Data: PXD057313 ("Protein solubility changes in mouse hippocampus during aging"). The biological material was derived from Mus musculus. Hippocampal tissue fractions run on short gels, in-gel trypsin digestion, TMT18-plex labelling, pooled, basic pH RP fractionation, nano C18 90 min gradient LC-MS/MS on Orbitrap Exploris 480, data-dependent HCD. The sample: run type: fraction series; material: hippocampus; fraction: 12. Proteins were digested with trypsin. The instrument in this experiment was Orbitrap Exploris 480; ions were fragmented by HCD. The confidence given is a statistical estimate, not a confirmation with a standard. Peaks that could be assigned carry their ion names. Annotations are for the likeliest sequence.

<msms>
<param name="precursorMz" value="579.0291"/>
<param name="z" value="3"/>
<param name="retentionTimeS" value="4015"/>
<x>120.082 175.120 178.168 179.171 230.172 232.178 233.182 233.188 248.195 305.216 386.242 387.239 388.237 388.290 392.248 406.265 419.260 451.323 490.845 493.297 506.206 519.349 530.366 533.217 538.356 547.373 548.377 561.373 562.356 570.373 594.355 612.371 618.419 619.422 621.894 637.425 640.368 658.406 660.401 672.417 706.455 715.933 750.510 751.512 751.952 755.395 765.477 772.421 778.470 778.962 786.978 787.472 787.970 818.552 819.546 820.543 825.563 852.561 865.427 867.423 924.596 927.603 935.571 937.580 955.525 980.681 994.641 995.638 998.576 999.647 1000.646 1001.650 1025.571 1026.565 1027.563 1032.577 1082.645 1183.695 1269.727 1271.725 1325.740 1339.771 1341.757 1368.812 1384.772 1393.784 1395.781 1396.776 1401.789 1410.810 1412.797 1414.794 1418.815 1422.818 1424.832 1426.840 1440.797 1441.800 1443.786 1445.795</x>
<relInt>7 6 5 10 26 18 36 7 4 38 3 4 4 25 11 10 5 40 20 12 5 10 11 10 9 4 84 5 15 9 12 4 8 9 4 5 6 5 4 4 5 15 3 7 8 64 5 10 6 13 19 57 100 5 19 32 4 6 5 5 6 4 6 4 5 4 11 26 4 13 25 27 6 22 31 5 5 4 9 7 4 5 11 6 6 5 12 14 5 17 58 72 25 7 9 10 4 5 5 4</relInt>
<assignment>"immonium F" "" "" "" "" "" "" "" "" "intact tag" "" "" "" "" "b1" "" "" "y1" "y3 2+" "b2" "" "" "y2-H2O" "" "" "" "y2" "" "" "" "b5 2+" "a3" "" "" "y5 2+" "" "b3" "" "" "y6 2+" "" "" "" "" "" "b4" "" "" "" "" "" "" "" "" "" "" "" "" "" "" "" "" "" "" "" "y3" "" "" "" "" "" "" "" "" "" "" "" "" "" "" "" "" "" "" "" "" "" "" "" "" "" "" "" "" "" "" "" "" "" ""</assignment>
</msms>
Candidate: [TMTpro]-STFDK[TMTpro]PK[TMTpro] [secure]
Mods: a TMTpro tag on the N-terminus, a TMTpro tag on K5 and a TMTpro tag on K7
Elemental formula: C61[13C]21H134N12[15N]6O21
Calculated monoisotopic mass: 1734.0498 Da
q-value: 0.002
Organism: Mus musculus
Observed mass: 1734.065 Da
Residues whose order the peaks leave open: none